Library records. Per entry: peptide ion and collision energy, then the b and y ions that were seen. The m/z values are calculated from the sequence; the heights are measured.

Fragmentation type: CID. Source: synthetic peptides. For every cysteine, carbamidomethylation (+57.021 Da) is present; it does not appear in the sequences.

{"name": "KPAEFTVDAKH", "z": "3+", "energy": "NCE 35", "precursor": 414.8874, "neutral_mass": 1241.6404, "ions": [[557.780,1.000,"y10(2+)"],[470.236,0.619,"y4"],[409.214,0.428,"y7(2+)"],[569.304,0.238,"y5"],[674.351,0.238,"b6"],[156.077,0.190,"y1"],[509.254,0.190,"y9(2+)"],[285.156,0.143,"y5(2+)"],[355.209,0.143,"y3"],[573.303,0.143,"b5"],[178.108,0.095,"y3(2+)"],[235.622,0.095,"y4(2+)"],[335.680,0.095,"y6(2+)"],[337.679,0.095,"b6(2+)"],[387.213,0.095,"b7(2+)"],[480.245,0.095,"b9(2+)"],[959.483,0.095,"b9"]]}

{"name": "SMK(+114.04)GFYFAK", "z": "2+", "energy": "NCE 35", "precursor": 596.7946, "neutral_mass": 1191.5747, "ions": [[487.758,1.000,"y7(2+)"],[732.372,0.590,"y6"],[461.218,0.400,"b3"],[974.509,0.180,"y7"],[528.282,0.120,"y4"],[553.279,0.120,"y8(2+)"],[975.439,0.110,"b7"],[675.350,0.080,"y5"],[365.218,0.070,"y3"],[828.371,0.070,"b6"],[665.308,0.060,"b5"],[1046.476,0.060,"b8"],[518.239,0.040,"b4"],[218.150,0.030,"y2"],[219.080,0.020,"b2"],[414.689,0.020,"b6(2+)"],[523.742,0.020,"b8(2+)"],[366.689,0.010,"y6(2+)"]]}

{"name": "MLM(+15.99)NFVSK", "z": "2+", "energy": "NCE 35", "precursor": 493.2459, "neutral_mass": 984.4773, "ions": [[741.360,1.000,"y6"],[427.726,0.260,"y7(2+)"],[594.325,0.230,"y5"],[854.444,0.230,"y7"],[245.132,0.170,"b2"],[234.145,0.120,"y2"],[653.279,0.110,"b5"],[752.347,0.080,"b6"],[333.213,0.060,"y3"],[371.184,0.040,"y6(2+)"],[392.167,0.040,"b3"],[480.282,0.040,"y4"],[839.379,0.030,"b7"],[147.113,0.010,"y1"]]}

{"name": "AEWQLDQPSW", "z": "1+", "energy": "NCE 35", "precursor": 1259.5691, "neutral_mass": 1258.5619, "ions": [[871.394,1.000,"b7"],[743.336,0.190,"b6"],[628.309,0.170,"b5"],[1055.479,0.150,"b9"],[1059.489,0.120,"y8"],[517.241,0.070,"y4"],[515.225,0.060,"b4"],[745.352,0.060,"y6"],[873.410,0.060,"y7"],[389.182,0.040,"y3"],[968.447,0.040,"b8"],[387.166,0.020,"b3"],[632.267,0.020,"y5"]]}

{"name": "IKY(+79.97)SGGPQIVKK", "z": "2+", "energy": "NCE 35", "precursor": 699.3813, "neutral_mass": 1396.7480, "ions": [[1156.576,1.000,"y10"],[1123.555,0.970,"b10"],[642.839,0.670,"y11(2+)"],[578.792,0.580,"y10(2+)"],[913.547,0.570,"y9"],[1024.486,0.470,"b9"],[485.216,0.380,"b3"],[1251.650,0.340,"b11"],[826.515,0.270,"y8"],[911.402,0.240,"b8"],[487.360,0.200,"y4"],[512.747,0.190,"b9(2+)"],[374.276,0.180,"y3"],[626.328,0.180,"b11(2+)"],[769.493,0.160,"y7"],[572.248,0.140,"b4"],[242.186,0.130,"b2"],[629.269,0.130,"b5"],[686.291,0.130,"b6"],[712.472,0.130,"y6"],[275.208,0.120,"y2"],[562.281,0.090,"b10(2+)"],[783.344,0.070,"b7"],[457.277,0.060,"y9(2+)"],[456.205,0.040,"b8(2+)"],[413.761,0.030,"y8(2+)"],[1284.671,0.020,"y11"],[615.419,0.010,"y5"]]}

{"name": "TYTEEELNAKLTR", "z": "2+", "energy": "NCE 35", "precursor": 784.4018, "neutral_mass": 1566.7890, "ions": [[652.346,1.000,"y11(2+)"],[702.426,0.400,"y6"],[944.552,0.380,"y8"],[815.510,0.360,"y7"],[1073.595,0.360,"y9"],[1303.685,0.230,"y11"],[588.383,0.210,"y5"],[389.251,0.200,"y3"],[517.346,0.170,"y4"],[1202.638,0.150,"y10"],[601.822,0.130,"y10(2+)"],[753.294,0.120,"b6"],[1051.458,0.100,"b9"],[733.878,0.090,"y12(2+)"],[1292.637,0.070,"b11"],[1393.685,0.070,"b12"],[265.118,0.060,"b2"],[537.301,0.060,"y9(2+)"],[276.167,0.050,"y2"],[1179.553,0.040,"b10"],[472.780,0.030,"y8(2+)"],[624.251,0.030,"b5"],[866.378,0.030,"b7"],[366.166,0.020,"b3"],[495.209,0.020,"b4"],[697.346,0.010,"b12(2+)"],[980.421,0.010,"b8"]]}

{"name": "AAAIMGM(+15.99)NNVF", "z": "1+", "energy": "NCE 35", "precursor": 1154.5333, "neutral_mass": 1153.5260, "ions": [[989.454,1.000,"b10"],[828.338,0.170,"y7"],[890.386,0.110,"b9"],[1012.459,0.090,"y9"],[697.297,0.070,"y6"],[941.422,0.070,"y8"],[776.343,0.050,"b8"],[515.265,0.040,"b6"],[662.300,0.040,"b7"],[640.276,0.010,"y5"]]}

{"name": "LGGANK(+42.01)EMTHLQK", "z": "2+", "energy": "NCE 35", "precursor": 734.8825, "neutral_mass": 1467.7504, "ions": [[649.830,1.000,"y11(2+)"],[678.340,0.740,"y12(2+)"],[886.445,0.730,"y7"],[1194.594,0.620,"b11"],[757.403,0.530,"y6"],[626.362,0.490,"y5"],[1056.551,0.440,"y8"],[661.830,0.410,"b12(2+)"],[525.314,0.370,"y4"],[1322.652,0.360,"b12"],[585.800,0.340,"y9(2+)"],[1170.594,0.320,"y9"],[388.255,0.300,"y3"],[1081.510,0.300,"b10"],[583.320,0.240,"b6"],[712.362,0.240,"b7"],[541.258,0.170,"b10(2+)"],[621.319,0.170,"y10(2+)"],[413.214,0.160,"b5"],[275.171,0.120,"y2"],[843.403,0.110,"b8"],[528.779,0.080,"y8(2+)"],[299.171,0.060,"b4"],[379.205,0.060,"y6(2+)"],[944.451,0.060,"b9"],[597.800,0.050,"b11(2+)"],[1298.652,0.050,"y11"],[422.205,0.040,"b8(2+)"],[443.726,0.030,"y7(2+)"],[1241.631,0.030,"y10"],[228.134,0.020,"b3"],[1355.674,0.010,"y12"]]}

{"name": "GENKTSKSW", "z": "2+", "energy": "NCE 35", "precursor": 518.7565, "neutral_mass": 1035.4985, "ions": [[425.725,1.000,"y7(2+)"],[608.304,0.500,"y5"],[416.712,0.460,"b8(2+)"],[745.384,0.460,"b7"],[292.129,0.380,"y2"],[205.097,0.210,"y1"],[507.256,0.190,"y4"],[850.442,0.190,"y7"],[832.416,0.170,"b8"],[429.209,0.130,"b4"],[617.289,0.130,"b6"],[530.257,0.090,"b5"],[736.399,0.090,"y6"],[187.071,0.070,"b2"],[420.224,0.060,"y3"],[301.114,0.050,"b3"],[368.703,0.030,"y6(2+)"],[373.196,0.030,"b7(2+)"],[490.246,0.030,"y8(2+)"]]}

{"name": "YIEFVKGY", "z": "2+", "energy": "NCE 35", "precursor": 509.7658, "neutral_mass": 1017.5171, "ions": [[742.377,1.000,"y6"],[277.155,0.340,"b2"],[613.334,0.230,"y5"],[182.081,0.110,"y1"],[406.197,0.110,"b3"],[466.266,0.090,"y4"],[367.198,0.080,"y3"],[652.334,0.050,"b5"],[837.451,0.050,"b7"],[419.229,0.040,"b7(2+)"],[553.266,0.040,"b4"],[239.103,0.030,"y2"],[428.234,0.030,"y7(2+)"],[780.429,0.020,"b6"],[855.461,0.020,"y7"],[371.692,0.010,"y6(2+)"]]}

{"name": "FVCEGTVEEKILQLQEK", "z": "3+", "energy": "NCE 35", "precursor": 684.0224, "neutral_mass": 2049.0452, "ions": [[902.461,1.000,"y15(2+)"],[822.446,0.150,"y14(2+)"],[758.441,0.100,"y6"],[757.925,0.070,"y13(2+)"],[823.927,0.040,"b14(2+)"],[951.996,0.040,"y16(2+)"],[247.144,0.030,"b2"],[407.175,0.020,"b3"],[564.835,0.020,"y9(2+)"],[629.356,0.020,"y10(2+)"],[645.357,0.020,"y5"],[729.414,0.020,"y12(2+)"],[646.813,0.010,"b11(2+)"]]}

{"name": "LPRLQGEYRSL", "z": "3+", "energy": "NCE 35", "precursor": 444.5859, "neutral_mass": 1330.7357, "ions": [[609.833,1.000,"y10(2+)"],[538.298,0.190,"y4"],[426.714,0.150,"y7(2+)"],[397.730,0.140,"b7(2+)"],[724.362,0.140,"y6"],[304.698,0.130,"b5(2+)"],[561.307,0.120,"y9(2+)"],[608.388,0.050,"b5"],[367.245,0.040,"b3"],[375.235,0.040,"y3"],[600.828,0.040,"b10(2+)"],[219.134,0.030,"y2"],[667.341,0.030,"y5"],[269.653,0.020,"y4(2+)"],[333.208,0.020,"b6(2+)"],[362.685,0.020,"y6(2+)"],[480.329,0.020,"b4"],[665.409,0.020,"b6"],[132.102,0.010,"y1"],[211.144,0.010,"b2"],[483.256,0.010,"y8(2+)"],[557.312,0.010,"b9(2+)"]]}